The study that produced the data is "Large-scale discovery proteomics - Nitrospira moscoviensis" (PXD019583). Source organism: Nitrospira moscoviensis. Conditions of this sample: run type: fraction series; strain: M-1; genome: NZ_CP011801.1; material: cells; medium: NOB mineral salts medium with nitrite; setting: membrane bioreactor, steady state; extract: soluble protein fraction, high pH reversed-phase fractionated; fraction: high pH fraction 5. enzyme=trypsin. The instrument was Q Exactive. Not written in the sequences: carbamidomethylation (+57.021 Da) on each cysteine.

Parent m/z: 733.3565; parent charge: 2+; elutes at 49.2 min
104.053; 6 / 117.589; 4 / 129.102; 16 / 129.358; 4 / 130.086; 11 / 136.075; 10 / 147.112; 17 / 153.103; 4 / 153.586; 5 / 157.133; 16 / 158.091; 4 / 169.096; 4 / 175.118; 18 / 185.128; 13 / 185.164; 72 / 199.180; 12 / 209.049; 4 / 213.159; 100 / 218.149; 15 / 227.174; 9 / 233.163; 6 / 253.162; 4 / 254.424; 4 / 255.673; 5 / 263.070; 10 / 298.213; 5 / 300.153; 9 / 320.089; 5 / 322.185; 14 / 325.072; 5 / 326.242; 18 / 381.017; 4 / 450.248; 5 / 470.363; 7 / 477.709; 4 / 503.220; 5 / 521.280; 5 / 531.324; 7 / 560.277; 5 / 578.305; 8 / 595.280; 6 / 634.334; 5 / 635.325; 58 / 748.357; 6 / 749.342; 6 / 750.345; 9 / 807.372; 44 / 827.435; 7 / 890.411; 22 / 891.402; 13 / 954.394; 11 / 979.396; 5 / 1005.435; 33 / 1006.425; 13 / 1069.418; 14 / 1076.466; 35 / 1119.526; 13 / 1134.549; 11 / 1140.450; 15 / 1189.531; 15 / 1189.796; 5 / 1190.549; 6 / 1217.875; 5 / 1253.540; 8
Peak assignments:
y1 +R: 175.12
y2 +F: 322.19
y3 +Q: 450.25
y4 +A: 521.28
y5 +G: 578.31
y6 +G: 635.33
y7 +D: 750.35
y8 +G: 807.37
y9 +M(+15.99): 954.39
y9++: 477.71
y10 +D: 1069.42
y12 +LA: 1253.54
b2 +VL: 213.16
b3 +L: 326.24
y1-NH3: 158.09
y9-CH4SO: 890.41
y10-CH4SO: 1005.44
y11-CH4SO: 1076.47
a2: 185.16
int LA-CO: 157.13
int LA: 185.13
int LL-CO: 199.18
int LL: 227.17
int DM(+15.99): 263.07
int LLA: 298.21
int LAD: 300.15
int DM(+15.99)G: 320.09
immonium M: 104.05
Proposed peptides:
1. VLLADM(+15.99)GDGGAQFR (99%)
Molecular formula: C62H100N18O21S | Intensity explained: 67% | Cleavages seen: 12 of 13 | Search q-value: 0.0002 | Neutral mass: 1464.698 Da | Stretches of unproven order: V1-L2